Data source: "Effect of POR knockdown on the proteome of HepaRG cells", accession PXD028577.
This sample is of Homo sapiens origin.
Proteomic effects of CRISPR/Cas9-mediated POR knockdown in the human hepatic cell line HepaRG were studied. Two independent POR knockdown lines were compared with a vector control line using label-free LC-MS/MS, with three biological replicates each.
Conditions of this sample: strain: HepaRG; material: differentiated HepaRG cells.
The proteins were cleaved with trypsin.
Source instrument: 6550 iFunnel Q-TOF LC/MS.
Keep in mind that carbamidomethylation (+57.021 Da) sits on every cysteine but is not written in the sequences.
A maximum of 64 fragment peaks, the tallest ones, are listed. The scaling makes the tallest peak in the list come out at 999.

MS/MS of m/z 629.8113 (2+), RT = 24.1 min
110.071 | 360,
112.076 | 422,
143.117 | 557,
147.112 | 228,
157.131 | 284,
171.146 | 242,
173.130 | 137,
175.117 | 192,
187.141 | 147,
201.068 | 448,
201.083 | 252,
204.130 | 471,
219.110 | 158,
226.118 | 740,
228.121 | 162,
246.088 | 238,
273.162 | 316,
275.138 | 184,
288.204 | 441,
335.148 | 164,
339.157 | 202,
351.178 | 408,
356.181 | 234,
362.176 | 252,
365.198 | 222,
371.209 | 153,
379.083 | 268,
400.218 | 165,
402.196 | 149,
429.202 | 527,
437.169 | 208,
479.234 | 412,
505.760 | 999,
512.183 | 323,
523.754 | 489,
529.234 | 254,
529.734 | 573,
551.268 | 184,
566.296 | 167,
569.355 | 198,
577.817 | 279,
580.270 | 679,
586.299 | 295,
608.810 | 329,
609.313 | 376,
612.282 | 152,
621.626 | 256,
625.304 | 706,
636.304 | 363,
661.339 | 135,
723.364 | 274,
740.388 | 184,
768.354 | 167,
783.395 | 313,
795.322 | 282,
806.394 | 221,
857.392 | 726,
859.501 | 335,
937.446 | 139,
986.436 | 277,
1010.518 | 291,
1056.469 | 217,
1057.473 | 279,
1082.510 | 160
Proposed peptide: [+43.0058]-GLHQSIEEFR (0.25)
Precursor neutral mass: 1257.608 Da
Peak labels:
y4	580.270
b4	479.234
b3	351.178
Imm-H	110.071
y1	175.117
b8	937.446
b6-H2O	661.339